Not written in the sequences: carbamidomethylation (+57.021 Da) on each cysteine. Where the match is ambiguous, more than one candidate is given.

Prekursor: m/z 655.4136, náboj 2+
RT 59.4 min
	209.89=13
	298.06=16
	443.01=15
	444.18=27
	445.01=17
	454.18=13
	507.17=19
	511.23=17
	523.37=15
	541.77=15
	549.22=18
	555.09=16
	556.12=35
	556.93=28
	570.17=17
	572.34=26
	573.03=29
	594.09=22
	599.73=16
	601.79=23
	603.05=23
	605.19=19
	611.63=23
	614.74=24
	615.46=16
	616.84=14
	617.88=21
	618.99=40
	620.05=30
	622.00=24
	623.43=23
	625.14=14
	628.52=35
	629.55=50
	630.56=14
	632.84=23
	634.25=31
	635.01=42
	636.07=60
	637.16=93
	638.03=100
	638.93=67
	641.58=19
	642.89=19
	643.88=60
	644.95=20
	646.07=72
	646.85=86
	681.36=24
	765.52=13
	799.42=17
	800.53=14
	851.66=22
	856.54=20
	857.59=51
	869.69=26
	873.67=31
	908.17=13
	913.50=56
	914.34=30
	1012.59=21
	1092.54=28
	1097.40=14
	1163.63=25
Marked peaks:
444.18,y4
572.34,y6
629.55,y7
799.42,y9
856.54,y10
913.50,y11
1012.59,y12
556.12,y13^2+
298.06,b3
454.18,b5
511.23,b6
681.36,b8
1092.54,b13
1163.63,b14
646.07,precursor-H2O^2+
630.56,y7 iso1
914.34,y11 iso1
Top candidate: VVVVGGGIGGALLAK
How sure: confident
Could also be: none close
Backbone bonds with an ion: 10 of 14
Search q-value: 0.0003
Measured neutral mass: 1308.813 Da

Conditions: Digest: trypsin. How were the ions fragmented? By CID. Low-resolution MS/MS; allow 0.5 m/z on fragment masses.